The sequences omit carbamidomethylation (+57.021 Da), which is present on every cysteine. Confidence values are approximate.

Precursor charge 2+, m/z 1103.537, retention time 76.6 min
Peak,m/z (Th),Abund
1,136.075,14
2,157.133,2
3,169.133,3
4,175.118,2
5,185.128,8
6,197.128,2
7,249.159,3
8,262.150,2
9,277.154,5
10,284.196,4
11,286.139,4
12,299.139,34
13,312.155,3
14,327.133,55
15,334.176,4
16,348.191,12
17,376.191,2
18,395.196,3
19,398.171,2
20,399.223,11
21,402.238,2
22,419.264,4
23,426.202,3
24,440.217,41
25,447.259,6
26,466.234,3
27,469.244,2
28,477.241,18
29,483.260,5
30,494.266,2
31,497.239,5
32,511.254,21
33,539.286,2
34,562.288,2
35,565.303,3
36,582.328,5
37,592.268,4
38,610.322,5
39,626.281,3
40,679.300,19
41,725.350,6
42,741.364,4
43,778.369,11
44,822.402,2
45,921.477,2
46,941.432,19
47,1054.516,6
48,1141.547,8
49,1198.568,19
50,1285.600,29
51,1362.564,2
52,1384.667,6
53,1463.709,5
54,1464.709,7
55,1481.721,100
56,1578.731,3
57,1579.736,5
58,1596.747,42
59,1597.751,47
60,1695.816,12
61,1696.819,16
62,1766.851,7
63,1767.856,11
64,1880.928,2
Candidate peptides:
1) YYLAVDPVSGSLYVSDTNSR, probability 0.99
Elemental formula: C98H148N24O34 | Theoretical neutral mass: 2205.0590 Da | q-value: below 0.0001 | Taxon: Homo sapiens | Precursor neutral mass: 2205.059 Da | Residues whose order the peaks leave open: none
Ions assigned: 136.08 is Y immonium, 157.13 is internal LA-28, 169.13 is internal PV-28, 175.12 is y1, 185.13 is internal LA, 197.13 is internal PV, 249.16 is internal YL-28, 262.15 is y2, 277.15 is internal YL, 284.20 is internal LAV, 286.14 is internal AVD, 299.14 is a2, 312.16 is internal VDP, 327.13 is b2, 348.19 is internal YLA, 376.19 is y3, 399.22 is internal LAVD, 440.22 is b3, 447.26 is internal YLAV, 477.24 is y4, 483.26 is a4, 511.25 is b4, 582.33 is a5, 592.27 is y5, 610.32 is b5, 679.30 is y6, 725.35 is b6, 741.36 is y14^2, 778.37 is y7, 822.40 is b7, 921.48 is b8, 941.43 is y8, 1054.52 is y9, 1141.55 is y10, 1198.57 is y11, 1285.60 is y12, 1384.67 is y13, 1463.71 is y14-18, 1464.71 is y14-18 iso1, 1481.72 is y14, 1578.73 is y15-18, 1579.74 is y15-18 iso1, 1596.75 is y15, 1597.75 is y15 iso1, 1695.82 is y16, 1696.82 is y16 iso1, 1766.85 is y17, 1767.86 is y17 iso1

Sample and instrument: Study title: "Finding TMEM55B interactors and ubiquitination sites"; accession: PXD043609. Biological source: Homo sapiens. Conditions of this sample: strain: U2OS; material: cells; genotype: overexpression of TMEM55B-GFP; extract: GFP immunoprecipitation, gel bands. Protease: trypsin. Tandem mass spectra were obtained on Orbitrap Fusion Lumos by means of HCD fragmentation.